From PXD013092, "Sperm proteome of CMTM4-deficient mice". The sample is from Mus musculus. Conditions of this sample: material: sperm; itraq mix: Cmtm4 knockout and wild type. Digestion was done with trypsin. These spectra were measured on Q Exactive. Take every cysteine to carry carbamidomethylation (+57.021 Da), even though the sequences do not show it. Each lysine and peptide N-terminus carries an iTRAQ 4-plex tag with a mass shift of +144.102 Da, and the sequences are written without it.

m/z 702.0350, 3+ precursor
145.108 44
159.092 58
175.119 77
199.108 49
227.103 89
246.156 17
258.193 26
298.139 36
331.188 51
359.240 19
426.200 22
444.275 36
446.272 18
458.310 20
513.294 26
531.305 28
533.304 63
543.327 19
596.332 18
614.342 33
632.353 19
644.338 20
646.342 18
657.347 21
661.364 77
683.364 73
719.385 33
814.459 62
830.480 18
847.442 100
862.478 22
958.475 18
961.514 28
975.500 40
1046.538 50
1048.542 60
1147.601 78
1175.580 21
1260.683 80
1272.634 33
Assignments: 175.119 (y1 +R) | 246.156 (y2 +A) | 359.240 (y3 +L) | 446.272 (y4 +S) | 533.304 (y5 +S) | 661.364 (y6 +Q) | 847.442 (y7 +W) | 975.500 (y8 +Q) | 1046.538 (y9 +A) | 1175.580 (y10 +E) | 1272.634 (y11 +P) | 331.188 (b1 +W) | 444.275 (b2 +L) | 531.305 (b3 +S) | 632.353 (b4 +T) | 719.385 (b5 +S) | 644.338 (y6-NH3) | 958.475 (y8-NH3) | 513.294 (b3-H2O) | 614.342 (b4-H2O) | 814.459 (b6-H2O) | 199.108 (int(PE-CO)) | 227.103 (int(PE)) | 298.139 (int(PEA)) | 426.200 (int(PEAQ)) | 159.092 (imm(W)) | 145.108 (cleaved tag)
Putative peptide: WLSTSIPEAQWQSSLAR, 99%
Modifications: only the fixed ones
Formula: C92[13C]3H146N25[15N]O28
Precursor error: -1.9 ppm
Bond coverage: 16 of 16
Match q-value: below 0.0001
Protein: Fatty acid synthase (Fasn, P19096)
Measured neutral mass: 2103.083 Da